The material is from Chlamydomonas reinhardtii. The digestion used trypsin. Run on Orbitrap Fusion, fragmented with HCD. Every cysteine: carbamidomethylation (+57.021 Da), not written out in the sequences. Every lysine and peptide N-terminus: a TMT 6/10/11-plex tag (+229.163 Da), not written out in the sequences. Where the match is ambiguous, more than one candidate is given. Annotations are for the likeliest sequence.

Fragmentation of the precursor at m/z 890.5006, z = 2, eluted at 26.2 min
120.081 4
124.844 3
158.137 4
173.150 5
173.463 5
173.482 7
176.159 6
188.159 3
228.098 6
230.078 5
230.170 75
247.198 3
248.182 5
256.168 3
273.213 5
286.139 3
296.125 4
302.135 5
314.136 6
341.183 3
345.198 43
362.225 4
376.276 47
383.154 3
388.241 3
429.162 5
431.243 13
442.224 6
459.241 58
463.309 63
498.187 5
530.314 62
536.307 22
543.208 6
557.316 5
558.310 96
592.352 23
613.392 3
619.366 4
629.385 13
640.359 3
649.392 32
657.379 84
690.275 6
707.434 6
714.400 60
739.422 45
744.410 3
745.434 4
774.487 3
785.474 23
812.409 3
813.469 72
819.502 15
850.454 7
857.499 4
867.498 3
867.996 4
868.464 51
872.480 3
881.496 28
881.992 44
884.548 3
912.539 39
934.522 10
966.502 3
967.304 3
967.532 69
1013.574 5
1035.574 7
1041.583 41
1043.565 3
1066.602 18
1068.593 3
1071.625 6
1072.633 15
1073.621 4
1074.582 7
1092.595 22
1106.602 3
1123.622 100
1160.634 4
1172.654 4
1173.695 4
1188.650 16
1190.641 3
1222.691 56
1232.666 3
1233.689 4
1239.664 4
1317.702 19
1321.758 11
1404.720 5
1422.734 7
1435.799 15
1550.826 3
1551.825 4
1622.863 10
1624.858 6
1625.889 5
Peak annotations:
120.081 F immonium
230.170 tag ion
256.168 VVG internal
345.198 b1
376.276 y1
431.243 a2
459.241 b2
463.309 y2
530.314 a3
558.310 b3
592.352 y3
629.385 a4
657.379 b4
714.400 b5
739.422 y4
785.474 a6
813.469 b6
850.454 y5-H2O
868.464 y5
881.496 precursor-H2O²⁺
881.992 precursor-NH3²⁺
884.548 a7
912.539 b7
967.532 y6
1041.583 b8
1066.602 y7
1106.602 y8-NH3
1123.622 y8
1188.650 b9
1222.691 y9
1317.702 b10
1321.758 y10
1404.720 b11
1435.799 y11
Putative peptide: DNVVGVVEFESK
Conf.: near certain, 99%
Other candidates: n/a
PTMs: only the fixed ones
Theoretical neutral mass: 1778.9820 Da
Error: +2.6 ppm
Share of listed intensity explained: 77%
Cleavages seen: 11 of 11
Observed mass: 1778.987 Da
Order not shown by the fragments: none